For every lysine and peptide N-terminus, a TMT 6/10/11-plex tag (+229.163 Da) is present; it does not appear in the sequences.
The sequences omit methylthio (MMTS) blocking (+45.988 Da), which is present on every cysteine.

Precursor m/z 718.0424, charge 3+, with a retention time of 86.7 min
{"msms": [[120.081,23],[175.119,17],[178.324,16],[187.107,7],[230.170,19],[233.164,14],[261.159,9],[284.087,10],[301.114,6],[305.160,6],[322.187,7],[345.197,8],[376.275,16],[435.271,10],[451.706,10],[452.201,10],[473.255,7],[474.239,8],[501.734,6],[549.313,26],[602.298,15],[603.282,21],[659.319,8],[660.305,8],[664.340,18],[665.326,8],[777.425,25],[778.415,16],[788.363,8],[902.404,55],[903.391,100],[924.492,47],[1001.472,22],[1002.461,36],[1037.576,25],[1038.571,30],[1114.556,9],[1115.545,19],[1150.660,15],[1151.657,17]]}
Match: DQEGQ[Deamidated]DVLLFIDNIFR
P(correct): 55%
Other contenders: DQ[Deamidated]EGQDVLLFIDNIFR, 40%
Organism: Mus musculus
Explained peaks, assuming the first:
175.119  y1
322.187  y2
435.271  y3
549.313  y4
664.340  y5
777.425  y6
924.492  y7
1037.576  y8
1150.660  y9
345.197  b1
473.255  b2
602.298  b3
659.319  b4
788.363  b5
903.391  b6
1002.461  b7
1115.545  b8
305.160  y2-NH3
233.164  internal LF-CO
261.159  internal LF
120.081  imm. F
230.170  tag ion
1038.571  y8 13C
1151.657  y9 13C

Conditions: Source organism: Mus musculus. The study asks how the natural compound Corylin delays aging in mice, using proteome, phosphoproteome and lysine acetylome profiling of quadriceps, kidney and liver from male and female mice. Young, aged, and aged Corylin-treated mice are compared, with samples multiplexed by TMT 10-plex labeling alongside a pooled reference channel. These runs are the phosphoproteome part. The sample: strain: C57BL/6J; material: quadriceps muscle; extract: TiO2 phosphopeptide enrichment (acetyl-lysine flow-through); sex: female; mixed groups: young, aged, aged + Corylin, pooled reference. The digesting enzyme was trypsin. Instrument: Orbitrap Fusion Lumos.